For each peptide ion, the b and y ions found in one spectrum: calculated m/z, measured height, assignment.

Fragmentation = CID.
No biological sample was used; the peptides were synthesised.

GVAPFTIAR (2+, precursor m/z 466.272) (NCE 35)
874.515: 0.001 y8
775.446: 0.129 y7
757.424: 0.016 b8
704.409: 0.415 y6
686.387: 0.019 b7
607.356: 0.018 y5
573.303: 0.171 b6
472.255: 0.008 b5
460.288: 0.031 y4
388.227: 0.735 y7^2
359.240: 0.029 y3
352.708: 1.000 y6^2
325.187: 0.007 b4
304.182: 0.005 y5^2
246.156: 0.034 y2
228.134: 0.149 b3
175.119: 0.047 y1
157.097: 0.071 b2

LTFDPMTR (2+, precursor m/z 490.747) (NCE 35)
867.403: 0.069 y7
806.375: 0.009 b7
766.355: 1.000 y6
705.328: 0.007 b6
619.287: 0.214 y5
574.287: 0.003 b5
504.260: 0.360 y4
477.234: 0.179 b4
434.205: 0.055 y7^2
407.207: 0.008 y3
383.681: 0.070 y6^2
362.207: 0.009 b3
276.167: 0.008 y2
252.634: 0.033 y4^2
215.139: 0.286 b2
175.119: 0.006 y1

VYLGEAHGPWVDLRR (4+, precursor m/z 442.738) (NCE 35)
1110.537: 0.001 b10
998.553: 0.001 y8
827.405: 0.001 b8
797.412: 0.001 b14^2
770.383: 0.003 b7
753.402: 0.004 y13^2
719.362: 0.001 b13^2
696.860: 0.086 y12^2
668.349: 0.018 y11^2
662.820: 0.217 b12^2
658.399: 0.001 y5
633.324: 0.004 b6
605.306: 0.016 b11^2
603.828: 0.029 y10^2
568.310: 0.046 y9^2
562.287: 0.015 b5
559.331: 0.005 y4
556.958: 1.000 y14^3
555.772: 0.017 b10^2
499.780: 0.068 y8^2
471.269: 0.007 y7^2
464.909: 0.727 y12^3
462.732: 0.001 b9^2
445.902: 0.005 y11^3
433.245: 0.026 b4
422.743: 0.010 y6^2
414.206: 0.011 b8^2
402.888: 0.123 y10^3
385.695: 0.012 b7^2
379.209: 0.023 y9^3
376.223: 0.061 b3
333.523: 0.003 y8^3
331.220: 0.015 y2
314.515: 0.007 y7^3
282.164: 0.001 y6^3
280.169: 0.004 y4^2
263.139: 0.372 b2
222.656: 0.365 y3^2
187.115: 0.002 y4^3
175.119: 0.028 y1
166.114: 0.003 y2^2

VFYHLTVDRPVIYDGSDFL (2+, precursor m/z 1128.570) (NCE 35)
1977.970: 0.017 b17
1862.944: 0.009 b16
1846.933: 0.039 y16
1775.911: 0.016 b15
1718.890: 0.257 b14
1709.875: 0.237 y15
1603.863: 0.266 b13
1596.790: 0.552 y14
1495.743: 0.236 y13
1440.800: 0.597 b12
1396.674: 0.310 y12
1327.716: 0.272 b11
1281.647: 0.392 y11
1228.647: 0.015 b10
1131.595: 0.055 b9
1079.036: 0.033 y18^2
1063.023: 0.714 b18^2
1028.494: 0.032 y9
1005.502: 0.157 y17^2
989.489: 1.000 b17^2
975.493: 0.376 b8
931.975: 0.106 b16^2
929.425: 0.078 y8
923.970: 0.149 y16^2
888.459: 0.070 b15^2
860.466: 0.637 b7
859.949: 0.637 b14^2
855.441: 0.025 y15^2
816.341: 0.166 y7
802.435: 0.082 b13^2
761.398: 0.121 b6
748.375: 0.033 y13^2
720.904: 0.086 b12^2
698.841: 0.004 y12^2
664.362: 0.047 b11^2
660.350: 0.266 b5
653.278: 0.051 y6
641.327: 0.003 y11^2
566.301: 0.017 b9^2
547.266: 0.090 b4
538.251: 0.060 y5
481.229: 0.002 y4
394.197: 0.002 y3

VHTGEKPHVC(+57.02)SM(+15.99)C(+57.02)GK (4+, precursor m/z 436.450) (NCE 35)
1091.443: 0.004 y9
857.331: 0.057 y7
770.329: 0.003 b13^2
758.263: 0.163 y6
753.829: 0.020 y13^2
749.394: 0.019 b7
690.313: 0.040 b12^2
674.794: 0.021 y11^2
652.341: 0.047 b6
616.796: 0.069 b11^2
610.273: 0.037 y10^2
598.232: 0.307 y5
573.280: 0.046 b10^2
548.574: 1.000 y14^3
546.225: 0.530 y9^2
532.895: 0.162 b14^3
524.246: 0.145 b5
511.200: 0.147 y4
502.888: 0.735 y13^3
497.699: 0.113 y8^2
493.264: 0.114 b9^2
469.206: 0.021 y12^3
460.545: 0.068 b12^3
450.198: 0.039 y11^3
443.730: 0.284 b8^2
429.169: 0.629 y7^2
411.533: 0.410 b11^3
407.184: 0.102 y10^3
395.204: 0.181 b4
382.522: 0.138 b10^3
379.635: 0.158 y6^2
375.201: 0.067 b7^2
364.486: 0.341 y9^3
364.165: 0.341 y3
338.182: 0.086 b3
332.135: 0.009 y8^3
329.179: 0.114 b9^3
299.620: 0.049 y5^2
256.104: 0.022 y4^2
237.135: 0.455 b2
218.119: 0.014 b6^3
204.134: 0.037 y2
198.106: 0.004 b4^2
182.586: 0.012 y3^2
169.595: 0.009 b3^2
147.113: 0.061 y1

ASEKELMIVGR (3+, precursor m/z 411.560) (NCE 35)
945.555: 0.001 y8
902.465: 0.110 b8
817.460: 0.001 y7
789.381: 0.490 b7
688.417: 0.004 y6
658.341: 0.263 b6
581.318: 0.077 y10^2
575.333: 0.069 y5
545.257: 0.030 b5
537.802: 0.173 y9^2
529.781: 0.038 b10^2
501.270: 0.395 b9^2
473.281: 0.042 y8^2
451.736: 0.650 b8^2
444.293: 0.745 y4
416.214: 0.019 b4
409.234: 0.001 y7^2
395.194: 0.537 b7^2
344.712: 0.032 y6^2
331.209: 1.000 y3
329.674: 0.056 b6^2
288.170: 0.146 y5^2
288.119: 0.146 b3
232.140: 0.473 y2
222.650: 0.335 y4^2
175.119: 0.022 y1
166.108: 0.056 y3^2
159.076: 0.030 b2
116.574: 0.001 y2^2

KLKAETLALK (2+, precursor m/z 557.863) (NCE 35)
986.624: 0.599 y9
968.614: 0.575 b9
873.540: 0.993 y8
855.530: 0.348 b8
784.493: 0.146 b7
745.445: 1.000 y7
674.408: 0.247 y6
671.409: 0.068 b6
570.361: 0.073 b5
545.366: 0.242 y5
493.816: 0.550 y9^2
484.811: 0.141 b9^2
444.318: 0.109 y4
437.274: 0.454 y8^2
428.269: 0.293 b8^2
392.750: 0.039 b7^2
373.226: 0.138 y7^2
370.281: 0.163 b3
336.208: 0.046 b6^2
331.234: 0.112 y3
260.197: 0.133 y2
242.186: 0.286 b2

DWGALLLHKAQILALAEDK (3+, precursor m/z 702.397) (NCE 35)
1747.048: 0.001 y16
1459.842: 0.003 b13
1449.842: 0.001 y13
1346.758: 0.009 b12
1336.758: 0.003 y12
1233.674: 0.007 b11
1199.699: 0.015 y11
1105.615: 0.027 b10
1071.604: 0.088 y10
1034.578: 0.017 b9
1000.567: 0.084 y9
995.578: 0.007 y18^2
980.039: 0.167 b18^2
922.525: 0.207 b17^2
906.483: 0.061 b8
902.538: 1.000 y17^2
874.027: 0.120 y16^2
872.509: 0.127 y8
858.004: 0.067 b16^2
838.509: 0.341 y15^2
822.485: 0.066 b15^2
781.967: 0.406 y14^2
769.424: 0.089 b7
765.943: 0.109 b14^2
759.425: 0.265 y7
730.425: 0.056 b13^2
725.425: 0.207 y13^2
673.883: 0.281 b12^2
668.883: 0.289 y12^2
656.340: 0.130 b6
646.341: 0.230 y6
617.341: 0.111 b11^2
600.353: 0.167 y11^2
575.304: 0.114 y5
553.311: 0.052 b10^2
543.256: 0.117 b5
536.306: 0.012 y10^2
462.219: 0.070 y4
436.758: 0.016 y8^2
430.172: 0.118 b4
391.182: 0.020 y3
380.216: 0.006 y7^2
359.135: 0.102 b3
302.114: 0.076 b2
288.155: 0.008 y5^2
262.140: 0.086 y2

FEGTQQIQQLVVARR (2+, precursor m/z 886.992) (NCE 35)
1598.865: 0.156 b14
1371.727: 0.024 b12
1338.796: 0.003 y11
1272.658: 0.018 b11
1173.590: 0.005 b10
1082.679: 0.043 y9
1060.506: 0.012 b9
969.595: 0.034 y8
932.447: 0.030 b8
841.537: 0.072 y7
813.458: 0.079 y14^2
804.389: 0.057 b7
799.936: 0.031 b14^2
748.936: 1.000 y13^2
720.426: 0.059 y12^2
713.478: 0.022 y6
691.305: 0.028 b6
605.873: 0.044 y10^2
600.394: 0.060 y5
563.246: 0.028 b5
541.843: 0.042 y9^2
501.326: 0.022 y4
485.301: 0.034 y8^2
435.187: 0.009 b4
402.257: 0.014 y3
334.140: 0.013 b3
331.220: 0.014 y2
277.118: 0.027 b2

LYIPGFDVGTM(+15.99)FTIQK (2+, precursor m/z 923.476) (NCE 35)
1732.861: 0.001 y15
1699.840: 0.003 b15
1571.781: 0.011 b14
1569.798: 0.003 y14
1458.697: 0.030 b13
1456.714: 0.115 y13
1359.661: 0.008 y12
1357.650: 0.007 b12
1302.640: 0.008 y11
1210.581: 0.004 b11
1155.571: 0.027 y10
1063.546: 0.001 b10
1040.544: 0.028 y9
962.498: 0.005 b9
941.476: 0.045 y8
905.477: 0.063 b8
884.455: 0.011 y7
866.934: 0.006 y15^2
806.408: 0.005 b7
785.403: 0.159 y14^2
783.407: 0.007 y6
728.861: 1.000 y13^2
691.381: 0.014 b6
651.824: 0.002 y11^2
636.372: 0.011 y5
578.289: 0.004 y10^2
544.313: 0.003 b5
520.776: 0.002 y9^2
489.303: 0.007 y4
487.292: 0.001 b4
471.242: 0.001 y8^2
390.239: 0.013 b3
388.255: 0.033 y3
277.155: 0.014 b2
275.171: 0.002 y2

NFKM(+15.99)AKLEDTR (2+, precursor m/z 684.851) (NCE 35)
1194.582: 0.064 b10
1107.583: 0.237 y9
1093.535: 1.000 b9
979.488: 0.424 y8
978.508: 0.033 b8
849.465: 0.037 b7
832.452: 0.219 y7
761.415: 0.195 y6
736.381: 0.032 b6
633.320: 0.218 y5
627.829: 0.696 y10^2
608.286: 0.080 b5
554.295: 0.504 y9^2
547.271: 0.037 b9^2
537.249: 0.193 b4
520.236: 0.264 y4
489.758: 0.031 b8^2
425.236: 0.065 b7^2
391.194: 0.134 y3
390.214: 0.055 b3
381.211: 0.018 y6^2
304.647: 0.166 b5^2
276.167: 0.981 y2
262.119: 0.101 b2